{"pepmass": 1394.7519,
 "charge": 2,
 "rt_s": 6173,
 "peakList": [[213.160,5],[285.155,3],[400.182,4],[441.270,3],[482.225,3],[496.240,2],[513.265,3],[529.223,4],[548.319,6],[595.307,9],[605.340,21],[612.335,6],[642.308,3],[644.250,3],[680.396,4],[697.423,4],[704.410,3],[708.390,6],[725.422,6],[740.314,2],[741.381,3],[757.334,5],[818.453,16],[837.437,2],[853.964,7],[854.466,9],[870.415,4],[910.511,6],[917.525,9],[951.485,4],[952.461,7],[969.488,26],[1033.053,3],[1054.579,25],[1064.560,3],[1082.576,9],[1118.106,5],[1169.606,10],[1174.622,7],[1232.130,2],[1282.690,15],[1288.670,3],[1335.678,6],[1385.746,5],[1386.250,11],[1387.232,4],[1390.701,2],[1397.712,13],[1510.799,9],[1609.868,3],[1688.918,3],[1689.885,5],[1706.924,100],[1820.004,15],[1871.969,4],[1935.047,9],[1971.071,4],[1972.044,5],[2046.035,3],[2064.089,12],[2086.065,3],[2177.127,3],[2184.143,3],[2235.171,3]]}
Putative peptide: VLLDNGIEDIPVLDIDHVNVGPYIR, probability 0.99
Modifications: none; Formula: C126H202N32O39; Monoisotopic mass: 2787.4807 Da; Precursor error: +3.1 ppm; Intensity explained: 85%; Backbone bonds with an ion: 19 of 24; Source protein: DNA-directed RNA polymerase subunit beta (rpoB, A1B015); Location: 348-372; Protein's organism: Paracoccus denitrificans
Interpreted peaks: 1706.92 is y15 | 969.49 is b9 | 1054.58 is y9 | 605.34 is y5 | 818.45 is y7 | 1282.69 is y11 | 1820.00 is y16 | 1397.71 is y12 | 2064.09 is y18 | 1386.25 is prec-H2O++ 13C | 1169.61 is y10 | 595.31 is b6-NH3 | 854.47 is b8 | 1082.58 is b10 | 1510.80 is y13 | 1935.05 is y17 | 917.53 is y8 | 952.46 is b9-NH3 | 1174.62 is y21++ | 853.96 is y15++ | 612.34 is b6 | 708.39 is b7-NH3 | 910.51 is y16++ | 725.42 is b7 | 548.32 is y4 | 1385.75 is prec-H2O++ | 213.16 is b2 | 1689.89 is y15-NH3 | 400.18 is int. LDNG | 951.49 is b9-H2O | 697.42 is a7 | 1871.97 is b17 | 2184.14 is b20 | 1288.67 is y23++ | 1609.87 is y14 | 704.41 is y6 | 285.16 is int. NGI | 1688.92 is y15-H2O | 1064.56 is b10-H2O | 441.27 is b4 | 1232.13 is y22++ | 837.44 is b8-NH3

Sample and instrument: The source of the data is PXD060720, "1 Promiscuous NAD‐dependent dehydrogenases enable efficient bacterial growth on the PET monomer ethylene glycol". The sample under study is from Paracoccus denitrificans SD1. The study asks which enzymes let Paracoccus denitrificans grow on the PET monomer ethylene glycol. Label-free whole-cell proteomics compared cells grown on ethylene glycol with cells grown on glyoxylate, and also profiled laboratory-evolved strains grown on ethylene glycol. Conditions of this sample: material: cells. Proteolysis: trypsin. Spectra from Orbitrap Exploris 480, fragmentation method HCD.